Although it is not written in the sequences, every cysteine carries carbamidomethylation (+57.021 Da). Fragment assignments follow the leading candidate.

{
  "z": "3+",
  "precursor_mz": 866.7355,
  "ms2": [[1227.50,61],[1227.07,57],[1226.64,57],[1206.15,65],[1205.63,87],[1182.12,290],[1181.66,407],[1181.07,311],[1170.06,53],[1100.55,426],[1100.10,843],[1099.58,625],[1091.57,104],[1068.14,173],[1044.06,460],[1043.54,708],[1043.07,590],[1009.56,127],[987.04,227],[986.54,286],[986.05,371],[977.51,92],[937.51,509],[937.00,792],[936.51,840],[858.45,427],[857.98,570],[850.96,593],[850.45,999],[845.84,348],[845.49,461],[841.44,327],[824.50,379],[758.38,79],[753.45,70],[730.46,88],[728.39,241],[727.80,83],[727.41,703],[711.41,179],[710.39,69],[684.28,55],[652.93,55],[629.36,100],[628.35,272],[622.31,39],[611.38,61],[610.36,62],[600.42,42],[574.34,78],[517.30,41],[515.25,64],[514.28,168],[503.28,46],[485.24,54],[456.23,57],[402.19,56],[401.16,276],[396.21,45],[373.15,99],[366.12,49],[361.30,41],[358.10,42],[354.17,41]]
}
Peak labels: {"y6++": 361.30, "y7": 850.45, "y12++": 758.38, "y16++": 936.51, "y17++": 986.05, "y18++": 1043.07, "y19++": 1099.58, "y20++": 1181.07, "b3": 401.16, "b4": 514.28, "b5": 628.35, "b6": 727.41, "b21++": 1226.64, "b5-H2O": 610.36, "a3": 373.15, "b3 isotope": 402.19, "b4 isotope": 515.25, "b5 isotope": 629.36}
Best candidate: [Carbamyl]-GHYLNVTAPSPEEM[Oxidation]YERAEFAK - doubtful, 35%; none of these - leaning, 65%
Observed mass: 2597.185 Da

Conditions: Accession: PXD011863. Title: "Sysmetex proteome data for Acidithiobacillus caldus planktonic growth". Biological source: Acidithiobacillus caldus. Conditions of this sample: material: planktonic cells. Digestion protease: trypsin. Measurements were performed with LTQ Orbitrap Elite as the instrument. Expect fragment mass errors of up to 0.5 m/z.